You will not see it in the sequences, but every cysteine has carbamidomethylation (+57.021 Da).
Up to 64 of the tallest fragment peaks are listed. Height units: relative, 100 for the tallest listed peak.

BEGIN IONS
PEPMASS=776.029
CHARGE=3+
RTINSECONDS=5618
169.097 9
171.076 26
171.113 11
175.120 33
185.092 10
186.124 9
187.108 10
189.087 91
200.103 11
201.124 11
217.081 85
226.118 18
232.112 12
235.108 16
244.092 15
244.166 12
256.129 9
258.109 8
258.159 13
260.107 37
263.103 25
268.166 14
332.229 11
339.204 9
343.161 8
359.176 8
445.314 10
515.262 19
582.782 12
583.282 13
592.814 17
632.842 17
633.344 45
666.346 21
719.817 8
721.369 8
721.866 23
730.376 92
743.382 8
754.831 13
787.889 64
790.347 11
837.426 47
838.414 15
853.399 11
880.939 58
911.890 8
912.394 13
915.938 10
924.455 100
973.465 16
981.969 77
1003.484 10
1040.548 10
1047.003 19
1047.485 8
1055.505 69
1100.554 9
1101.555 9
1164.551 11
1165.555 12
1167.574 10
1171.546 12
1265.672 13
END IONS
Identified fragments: y1 +R at 175.120, y4 +PNE at 515.262, y10++ at 592.814, y11++ +F at 666.346, y12++ +Q at 730.376, y13++ +D at 787.889, y14++ +V at 837.426, y15++ +S at 880.939, y16++ +S at 924.455, y17++ +D at 981.969, y18++ +F at 1055.505, b2 +SE at 217.081, y12-H2O++ at 721.369, y12-NH3++ at 721.866, y16-NH3++ at 915.938, y17-NH3++ at 973.465, a2 at 189.087, int. SV-H2O at 169.097, int. GI at 171.113, int. SV at 187.108, int. FD-CO at 235.108, int. DQ at 244.092, int. FD at 263.103, int. VDQ at 343.161
Best candidate: SEFDSSVDQFGIQTNRPNER
Assignment confidence: very high
Modified residues: none; Elemental formula: C97H148N30O37; Calculated monoisotopic mass: 2325.0622 Da; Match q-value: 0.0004; Organism: Caenorhabditis elegans; Measured neutral mass: 2325.065 Da

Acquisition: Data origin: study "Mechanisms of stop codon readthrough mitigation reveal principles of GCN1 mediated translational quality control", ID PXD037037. The study's record names Caenorhabditis elegans and Homo sapiens. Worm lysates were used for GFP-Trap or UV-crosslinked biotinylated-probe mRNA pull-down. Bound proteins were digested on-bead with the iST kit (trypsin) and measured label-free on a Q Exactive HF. The digest was prepared with trypsin. Setup: Q Exactive HF, HCD.